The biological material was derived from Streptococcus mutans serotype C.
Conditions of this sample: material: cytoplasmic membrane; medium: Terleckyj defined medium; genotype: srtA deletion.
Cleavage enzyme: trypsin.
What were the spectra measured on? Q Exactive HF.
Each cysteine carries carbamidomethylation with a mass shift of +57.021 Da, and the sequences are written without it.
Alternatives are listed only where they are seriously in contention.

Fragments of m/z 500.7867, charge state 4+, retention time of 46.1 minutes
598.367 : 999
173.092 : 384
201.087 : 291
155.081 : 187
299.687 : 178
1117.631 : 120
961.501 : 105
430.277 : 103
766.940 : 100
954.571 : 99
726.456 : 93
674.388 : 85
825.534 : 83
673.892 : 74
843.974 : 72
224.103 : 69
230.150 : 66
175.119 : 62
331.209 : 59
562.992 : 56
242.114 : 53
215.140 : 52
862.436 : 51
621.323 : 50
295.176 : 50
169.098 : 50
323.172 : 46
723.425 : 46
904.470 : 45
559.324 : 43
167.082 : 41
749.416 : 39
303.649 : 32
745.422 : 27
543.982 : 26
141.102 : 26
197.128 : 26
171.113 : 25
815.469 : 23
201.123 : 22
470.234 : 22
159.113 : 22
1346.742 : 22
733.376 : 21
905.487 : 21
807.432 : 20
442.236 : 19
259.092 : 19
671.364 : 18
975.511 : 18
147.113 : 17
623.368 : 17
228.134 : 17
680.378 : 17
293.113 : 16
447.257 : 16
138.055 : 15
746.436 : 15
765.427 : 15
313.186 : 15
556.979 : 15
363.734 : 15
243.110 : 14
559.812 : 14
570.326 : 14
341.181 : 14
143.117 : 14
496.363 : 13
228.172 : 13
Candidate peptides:
1) AEIGPSVTKYEVKPAVGVR (very high, 99%)
Modifications: none | Formula: C90H150N24O27 | Calculated monoisotopic mass: 1999.1102 Da | Cleavages seen: 15 of 18 | From protein: DNA translocase FtsK (ftsK, Q8DSX7) | Protein's organism: Streptococcus mutans | Neutral mass: 1999.118 Da | Residues whose order the peaks leave open: A1-E2, P14-A15, G17-V18
Peak annotations:
ion	m/z
PA-CO internal	141.102
IG-CO internal	143.117
GP internal	155.081
PA internal	169.098
IG internal	171.113
a2	173.092
y1	175.119
b2	201.087
VT internal	201.123
GPS-H2O internal	224.103
AVG internal	228.134
VK internal	228.172
TK internal	230.150
GPS internal	242.114
YE internal	293.113
y6 2+	299.687
y3	331.209
GPSV internal	341.181
y7 2+	363.734
y4	430.277
y15 3+	543.982
y10 2+	559.324
y16 3+	562.992
y6	598.367
y11 2+	623.368
y12 2+	673.892
y12 2+ isotope	674.388
y13 2+	723.425
y7	726.456
y14 2+	766.940
y15 2+	815.469
y8	825.534
y16 2+	843.974
y9	954.571
y10	1117.631
Likely also present: NGANLAVEEINKAGGIDGKK [z=4] - y1 147.113, b3 243.110, y4 447.257, b5 470.234, y8 745.422